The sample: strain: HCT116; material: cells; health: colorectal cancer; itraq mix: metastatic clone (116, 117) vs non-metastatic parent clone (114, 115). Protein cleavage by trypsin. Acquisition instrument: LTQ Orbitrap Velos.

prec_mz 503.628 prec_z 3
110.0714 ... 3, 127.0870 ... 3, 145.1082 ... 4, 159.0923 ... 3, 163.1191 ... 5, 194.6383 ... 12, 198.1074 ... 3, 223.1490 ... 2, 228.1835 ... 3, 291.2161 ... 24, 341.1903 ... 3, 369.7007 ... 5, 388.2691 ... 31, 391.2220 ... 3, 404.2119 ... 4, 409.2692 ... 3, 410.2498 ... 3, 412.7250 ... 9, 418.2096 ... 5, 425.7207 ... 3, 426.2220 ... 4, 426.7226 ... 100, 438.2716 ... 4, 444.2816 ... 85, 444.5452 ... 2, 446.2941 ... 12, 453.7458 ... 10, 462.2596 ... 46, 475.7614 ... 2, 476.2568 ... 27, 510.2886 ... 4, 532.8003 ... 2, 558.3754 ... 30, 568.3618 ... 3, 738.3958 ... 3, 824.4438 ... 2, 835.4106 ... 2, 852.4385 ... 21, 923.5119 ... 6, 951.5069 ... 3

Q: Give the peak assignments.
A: 291.22 (y_1 +K[+144.1021]), 388.27 (y_2 +P), 194.64 (y_2++), 223.15 (y_3++ +G), 558.38 (y_4 +L), 438.27 (b_2 +[+144.1021]-RH), 341.19 (b_4++ +WG), 738.40 (b_5 +G), 369.70 (b_5++), 852.44 (b_6 +N), 426.72 (b_6++), 951.51 (b_7 +V), 476.26 (b_7++), 532.80 (b_8++ +L), 835.41 (b_6-NH3), 418.21 (b_6-NH3++), 824.44 (a_6), 923.51 (a_7), 110.07 (H immonium), 159.09 (W immonium), 145.11 (cleaved tag)

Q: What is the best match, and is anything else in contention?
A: [+144.1021]-RHWGGNVLGPK[+144.1021]
Estimated probability: 0.99
Other contenders: nothing close